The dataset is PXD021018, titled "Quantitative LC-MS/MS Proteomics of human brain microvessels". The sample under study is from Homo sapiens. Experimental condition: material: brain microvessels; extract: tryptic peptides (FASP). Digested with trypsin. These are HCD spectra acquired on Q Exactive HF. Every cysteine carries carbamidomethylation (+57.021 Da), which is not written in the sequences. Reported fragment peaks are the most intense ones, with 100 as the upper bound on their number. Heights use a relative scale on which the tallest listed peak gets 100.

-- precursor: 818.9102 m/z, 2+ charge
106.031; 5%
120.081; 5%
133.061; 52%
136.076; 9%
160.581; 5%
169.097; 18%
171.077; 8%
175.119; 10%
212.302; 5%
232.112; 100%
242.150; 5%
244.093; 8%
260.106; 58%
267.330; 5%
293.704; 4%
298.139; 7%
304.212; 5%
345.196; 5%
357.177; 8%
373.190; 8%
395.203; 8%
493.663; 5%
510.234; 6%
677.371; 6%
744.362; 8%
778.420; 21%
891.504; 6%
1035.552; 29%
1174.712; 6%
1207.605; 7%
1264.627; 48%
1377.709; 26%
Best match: CVIGGDGSLTGANLFR
Confidence in the match: 50%
Alternative assignments: CVIGGDGSLTGANIFR - 50%
Measured neutral mass: 1635.806 Da
Ion assignments, assuming the first:
* 175.119 = y1
* 677.371 = y6
* 778.420 = y7
* 891.504 = y8
* 1035.552 = y10
* 1207.605 = y12
* 1264.627 = y13
* 1377.709 = y14
* 260.106 = b2
* 373.190 = b3
* 232.112 = a2
* 345.196 = a3
* 120.081 = immonium F